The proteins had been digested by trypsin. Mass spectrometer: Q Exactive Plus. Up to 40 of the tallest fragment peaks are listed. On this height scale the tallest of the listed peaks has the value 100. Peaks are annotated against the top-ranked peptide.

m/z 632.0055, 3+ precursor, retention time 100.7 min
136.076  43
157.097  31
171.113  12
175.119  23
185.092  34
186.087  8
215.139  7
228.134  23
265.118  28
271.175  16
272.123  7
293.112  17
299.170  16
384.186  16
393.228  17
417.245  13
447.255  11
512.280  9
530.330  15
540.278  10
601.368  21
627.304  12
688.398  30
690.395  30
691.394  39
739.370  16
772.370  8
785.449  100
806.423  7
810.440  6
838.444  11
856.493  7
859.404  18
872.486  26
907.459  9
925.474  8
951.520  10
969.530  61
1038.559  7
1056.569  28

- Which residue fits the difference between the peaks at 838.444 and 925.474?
  The spacing of 87.030 matches serine (S), whose residue mass is 87.032.

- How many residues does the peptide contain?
  Number of residues: 20.

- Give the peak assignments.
  m/z 175.119: y1 +R
m/z 417.245: y3 +LE
m/z 530.330: y4 +I
m/z 601.368: y5 +A
m/z 688.398: y6 +S
m/z 785.449: y7 +P
m/z 393.228: y7++
m/z 872.486: y8 +S
m/z 969.530: y9 +P
m/z 1056.569: y10 +S
m/z 171.113: b2 +LG
m/z 228.134: b3 +G
m/z 299.170: b4 +A
m/z 739.370: b9
m/z 838.444: b10 +V
m/z 925.474: b11 +S
m/z 951.520: y9-H2O
m/z 1038.559: y10-H2O
m/z 907.459: b11-H2O
m/z 271.175: a4
m/z 810.440: a10
m/z 157.097: internal-GV
m/z 185.092: internal-SP
m/z 186.087: internal-GQ
m/z 272.123: internal-SPS
m/z 384.186: internal-PTGQ
m/z 540.278: internal-PTGQGV

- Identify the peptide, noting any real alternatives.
  1) LGGAPTGQGVSPSPSAILER: very high

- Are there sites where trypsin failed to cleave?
  Zero.

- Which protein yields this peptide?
  SRC kinase signaling inhibitor 1 (Srcin1, Q9QWI6), residues 420 to 439.